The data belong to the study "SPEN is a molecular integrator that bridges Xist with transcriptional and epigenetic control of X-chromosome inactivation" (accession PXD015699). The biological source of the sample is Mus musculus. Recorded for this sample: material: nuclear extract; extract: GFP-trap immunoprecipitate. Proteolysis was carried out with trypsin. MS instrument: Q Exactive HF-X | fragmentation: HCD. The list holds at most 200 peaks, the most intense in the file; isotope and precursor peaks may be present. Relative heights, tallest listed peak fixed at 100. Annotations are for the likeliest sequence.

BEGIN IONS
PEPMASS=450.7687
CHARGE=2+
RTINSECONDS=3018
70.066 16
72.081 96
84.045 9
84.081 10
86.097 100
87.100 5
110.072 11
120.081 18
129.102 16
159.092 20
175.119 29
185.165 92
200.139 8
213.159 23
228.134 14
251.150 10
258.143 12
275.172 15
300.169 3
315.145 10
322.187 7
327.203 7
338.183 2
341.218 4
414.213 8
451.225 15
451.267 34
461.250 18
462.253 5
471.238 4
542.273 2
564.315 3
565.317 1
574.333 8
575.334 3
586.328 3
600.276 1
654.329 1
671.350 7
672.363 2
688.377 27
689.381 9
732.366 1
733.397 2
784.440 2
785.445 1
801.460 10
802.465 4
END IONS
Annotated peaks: 275.172 -> y2, 461.250 -> y3, 574.333 -> y4, 688.377 -> y5, 801.460 -> y6, 213.159 -> b2, 327.203 -> b3, 129.102 -> y1-18, 258.143 -> y2-17, 671.350 -> y5-17, 784.440 -> y6-17, 185.165 -> a2, 200.139 -> internal LN-28, 228.134 -> internal LN, 300.169 -> internal LW, 315.145 -> internal WQ, 341.218 -> internal LNL, 414.213 -> internal NLW, 542.273 -> internal NLWQ, 72.081 -> imm. V, 84.045 -> imm. Q-17, 84.081 -> imm. K-17, 86.097 -> imm. L/I, 159.092 -> imm. W, 87.100 -> imm. L/I 13C, 462.253 -> y3 13C, 575.334 -> y4 13C, 689.381 -> y5 13C, 785.445 -> y6-17 13C, 802.465 -> y6 13C
Suggested sequence: VLNLWQK
Certainty: 99%
Modified residues: none; Error: -0.0 ppm; Observed mass: 899.523 Da